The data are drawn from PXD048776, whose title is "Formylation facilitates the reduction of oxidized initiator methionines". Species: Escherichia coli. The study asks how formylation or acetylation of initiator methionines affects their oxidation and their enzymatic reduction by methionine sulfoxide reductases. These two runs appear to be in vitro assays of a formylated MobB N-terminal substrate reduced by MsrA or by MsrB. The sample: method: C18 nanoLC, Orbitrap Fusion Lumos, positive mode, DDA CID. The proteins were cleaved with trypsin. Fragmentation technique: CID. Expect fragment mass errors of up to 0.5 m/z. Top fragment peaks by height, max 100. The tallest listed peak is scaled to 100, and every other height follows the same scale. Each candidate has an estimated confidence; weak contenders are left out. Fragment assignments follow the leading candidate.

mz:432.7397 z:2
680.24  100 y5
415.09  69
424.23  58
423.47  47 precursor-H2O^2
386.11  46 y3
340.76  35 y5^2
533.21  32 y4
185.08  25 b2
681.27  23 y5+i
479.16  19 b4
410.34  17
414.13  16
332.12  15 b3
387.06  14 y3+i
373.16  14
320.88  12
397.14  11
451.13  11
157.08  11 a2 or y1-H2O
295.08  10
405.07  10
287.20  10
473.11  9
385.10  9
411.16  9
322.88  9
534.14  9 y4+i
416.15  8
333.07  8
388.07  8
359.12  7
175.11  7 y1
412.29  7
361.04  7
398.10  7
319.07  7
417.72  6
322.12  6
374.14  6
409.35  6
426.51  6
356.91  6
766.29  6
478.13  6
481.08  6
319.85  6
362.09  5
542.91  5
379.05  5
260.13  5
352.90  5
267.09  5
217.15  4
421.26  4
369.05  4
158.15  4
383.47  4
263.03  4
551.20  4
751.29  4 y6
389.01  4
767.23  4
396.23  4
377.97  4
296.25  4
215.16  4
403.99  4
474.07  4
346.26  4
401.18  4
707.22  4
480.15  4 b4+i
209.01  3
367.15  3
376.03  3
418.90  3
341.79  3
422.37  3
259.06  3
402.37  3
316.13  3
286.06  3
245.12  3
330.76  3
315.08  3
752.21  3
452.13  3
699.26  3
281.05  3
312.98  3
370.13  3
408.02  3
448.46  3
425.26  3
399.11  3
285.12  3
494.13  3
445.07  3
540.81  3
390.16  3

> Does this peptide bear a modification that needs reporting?
Negative.

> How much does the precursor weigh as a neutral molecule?
Computed: 863.465 Da. Method: (m/z − 1.00728) × 2.

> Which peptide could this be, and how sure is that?
LAFFPNR
Est. probability: 90%

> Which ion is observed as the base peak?
m/z 680.24 is y5: the last 5 residues (FFPNR), charge 1+.

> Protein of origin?
C4-dicarboxylic acid transporter DauA (dauA, P0AFR3), residues 546 to 552; the same sequence is also encoded elsewhere (other genes: 1).

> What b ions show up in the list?
b2, b3 and b4.

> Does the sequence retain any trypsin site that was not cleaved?
No missed cleavages.